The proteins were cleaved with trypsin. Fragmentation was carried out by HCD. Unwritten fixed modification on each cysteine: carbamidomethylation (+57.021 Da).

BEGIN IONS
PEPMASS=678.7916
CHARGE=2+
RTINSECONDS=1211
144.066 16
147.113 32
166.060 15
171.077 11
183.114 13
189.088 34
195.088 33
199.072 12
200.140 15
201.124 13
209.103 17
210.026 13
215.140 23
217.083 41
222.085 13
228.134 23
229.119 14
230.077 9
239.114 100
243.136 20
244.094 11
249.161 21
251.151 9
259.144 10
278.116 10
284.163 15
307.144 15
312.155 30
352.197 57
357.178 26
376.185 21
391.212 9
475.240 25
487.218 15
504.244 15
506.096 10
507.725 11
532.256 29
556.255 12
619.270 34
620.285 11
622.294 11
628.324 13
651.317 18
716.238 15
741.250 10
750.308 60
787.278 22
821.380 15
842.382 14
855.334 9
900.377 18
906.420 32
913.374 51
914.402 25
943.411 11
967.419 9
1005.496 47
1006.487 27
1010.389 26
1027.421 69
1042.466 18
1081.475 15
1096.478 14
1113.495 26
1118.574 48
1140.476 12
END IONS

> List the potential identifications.
DTINYMDQNDK
Conf.: very strong, 99%

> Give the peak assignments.
- y1, 147.11
- a2, 189.09
- b2-H2O, 199.07
- b2, 217.08
- b3-H2O, 312.16
- y3, 376.19
- y4-NH3, 487.22
- y4, 504.24
- y5, 619.27
- y6, 750.31
- y7, 913.37
- y8-NH3, 1010.39
- y8, 1027.42
Likely interfering peptide: THIVCTLGPACK, 2+, precursor 678.84. Ions: b2 239.11, y2 307.14, b3 352.20, y5 532.26, y8 906.42, y10 1118.57